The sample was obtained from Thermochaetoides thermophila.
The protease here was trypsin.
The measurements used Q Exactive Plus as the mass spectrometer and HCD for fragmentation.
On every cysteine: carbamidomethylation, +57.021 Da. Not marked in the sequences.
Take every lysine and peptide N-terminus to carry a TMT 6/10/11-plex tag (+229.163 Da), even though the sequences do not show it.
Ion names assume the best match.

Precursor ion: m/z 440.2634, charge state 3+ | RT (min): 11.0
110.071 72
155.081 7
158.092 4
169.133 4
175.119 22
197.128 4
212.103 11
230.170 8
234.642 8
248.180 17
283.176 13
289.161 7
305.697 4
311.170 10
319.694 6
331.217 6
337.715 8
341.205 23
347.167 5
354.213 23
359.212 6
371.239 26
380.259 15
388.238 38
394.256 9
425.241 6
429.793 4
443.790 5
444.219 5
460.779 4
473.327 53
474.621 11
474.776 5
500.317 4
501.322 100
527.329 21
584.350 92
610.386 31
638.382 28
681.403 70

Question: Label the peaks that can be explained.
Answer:
175.119,y1
371.239,y3
527.329,y5
584.350,y6
681.403,y7
341.205,y7^2+
331.217,b1
388.238,b2
501.322,b3
638.382,b4
319.694,b4^2+
425.241,b7^2+
474.776,b8^2+
158.092,y1-17
354.213,y3-17
359.212,b5-18^2+
473.327,a3
610.386,a4
155.081,int PG
169.133,int VP-28
197.128,int VP
212.103,int PGG
311.170,int PGGV
110.071,imm(H)
230.170,whole tag

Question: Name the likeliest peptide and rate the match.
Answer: TGLHPGGVPVR
How sure: 99%

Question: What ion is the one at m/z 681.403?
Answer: m/z 681.403 corresponds to y7, i.e. the last 7 residues (PGGVPVR), charge 1+.